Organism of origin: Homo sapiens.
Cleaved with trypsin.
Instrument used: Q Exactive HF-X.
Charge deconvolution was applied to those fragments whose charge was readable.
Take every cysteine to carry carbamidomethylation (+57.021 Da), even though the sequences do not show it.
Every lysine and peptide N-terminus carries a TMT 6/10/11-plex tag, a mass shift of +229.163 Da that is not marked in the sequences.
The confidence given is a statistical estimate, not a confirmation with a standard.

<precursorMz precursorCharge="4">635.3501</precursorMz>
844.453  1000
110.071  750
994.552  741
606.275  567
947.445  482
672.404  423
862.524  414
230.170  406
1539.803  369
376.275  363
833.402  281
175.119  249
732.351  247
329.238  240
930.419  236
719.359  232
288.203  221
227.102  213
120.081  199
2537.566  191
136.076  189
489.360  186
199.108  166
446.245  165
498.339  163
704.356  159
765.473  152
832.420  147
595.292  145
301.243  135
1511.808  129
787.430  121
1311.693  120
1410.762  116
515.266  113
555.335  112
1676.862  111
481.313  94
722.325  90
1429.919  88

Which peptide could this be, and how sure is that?
VPEARPN(+0.98)SMVVEHPEFLK
Confidence: confident, 98%

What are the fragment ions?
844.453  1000 ?
110.071  750 H immonium
994.552  741 b(7)
606.275  567 ?
947.445  482 ?
672.404  423 ?
862.524  414 y(5)
230.170  406 intact tag
1539.803  369 b(12)
376.275  363 y(1)
833.402  281 ?
175.119  249 ?
732.351  247 ?
329.238  240 b(1)
930.419  236 ?
719.359  232 ?
288.203  221 ?
227.102  213 ?
120.081  199 F immonium
2537.566  191 ?
136.076  189 ?
489.360  186 y(2)
199.108  166 ?
446.245  165 ?
498.339  163 ?
704.356  159 ?
765.473  152 y(4)
832.420  147 ?
595.292  145 ?
301.243  135 a(1)
1511.808  129 a(12)
787.430  121 ?
1311.693  120 b(10)
1410.762  116 b(11)
515.266  113 ?
555.335  112 b(3)
1676.862  111 b(13)
481.313  94 ?
722.325  90 ?
1429.919  88 ?